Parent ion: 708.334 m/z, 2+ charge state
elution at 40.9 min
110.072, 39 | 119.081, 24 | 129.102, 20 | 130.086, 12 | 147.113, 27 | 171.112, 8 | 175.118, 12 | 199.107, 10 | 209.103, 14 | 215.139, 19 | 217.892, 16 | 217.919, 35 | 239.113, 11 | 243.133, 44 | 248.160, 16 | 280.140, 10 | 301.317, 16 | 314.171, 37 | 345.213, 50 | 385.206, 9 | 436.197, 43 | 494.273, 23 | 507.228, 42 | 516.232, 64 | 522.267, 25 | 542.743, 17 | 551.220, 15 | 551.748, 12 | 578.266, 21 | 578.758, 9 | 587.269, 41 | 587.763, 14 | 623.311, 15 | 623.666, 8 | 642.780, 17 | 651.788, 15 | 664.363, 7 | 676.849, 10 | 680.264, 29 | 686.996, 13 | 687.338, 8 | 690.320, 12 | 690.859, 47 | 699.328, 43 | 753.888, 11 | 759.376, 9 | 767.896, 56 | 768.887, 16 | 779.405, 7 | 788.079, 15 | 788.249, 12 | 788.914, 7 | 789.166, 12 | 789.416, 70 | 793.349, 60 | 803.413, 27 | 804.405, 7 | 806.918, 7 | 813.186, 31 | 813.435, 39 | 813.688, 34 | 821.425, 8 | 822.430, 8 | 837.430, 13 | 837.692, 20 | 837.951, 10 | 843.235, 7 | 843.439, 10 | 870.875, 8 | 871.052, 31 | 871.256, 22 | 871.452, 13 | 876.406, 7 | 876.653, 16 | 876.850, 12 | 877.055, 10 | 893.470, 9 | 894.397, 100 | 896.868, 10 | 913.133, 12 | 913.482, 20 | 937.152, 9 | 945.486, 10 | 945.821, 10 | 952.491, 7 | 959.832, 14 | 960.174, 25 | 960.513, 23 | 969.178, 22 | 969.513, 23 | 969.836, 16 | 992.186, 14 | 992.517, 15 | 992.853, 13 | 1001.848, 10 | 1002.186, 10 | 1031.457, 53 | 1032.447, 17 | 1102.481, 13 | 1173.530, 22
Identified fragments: imm H (110.072), y1 (175.118), a2 (215.139), b2 (243.133), internal AAH (280.140), b3 (314.171), b4 (385.206), y4 (436.197), a5 (494.273), y9-H2O 2+ (507.228), y9 2+ (516.232), b5 (522.267), y10-H2O 2+ (542.743), y5 (551.220), y10 2+ (551.748), y11-H2O 2+ (578.266), y11-NH3 2+ (578.758), y11 2+ (587.269), b6 (623.311), y12-H2O 2+ (642.780), y12 2+ (651.788), y6 (680.264), precursor-H2O 2+ (699.328), y7 (793.349), y8 (894.397), y9 (1031.457), y10 (1102.481), y11 (1173.530)
Putative IDs:
* LEAAHTLEDCASR (0.99)
Mods: none; Molecular formula: C57H94N18O22S; Calculated mass: 1414.6511 Da; Bond coverage: 10 of 12; Species: Mus musculus

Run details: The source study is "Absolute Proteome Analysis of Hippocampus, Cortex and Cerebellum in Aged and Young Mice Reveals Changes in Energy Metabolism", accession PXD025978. Organism: Mus musculus. Recorded for this sample: strain: C57BL/10J; extract: SDS lysate, MED FASP LysC and trypsin digest. For digestion, trypsin was used. Run on Q Exactive HF, fragmented with HCD.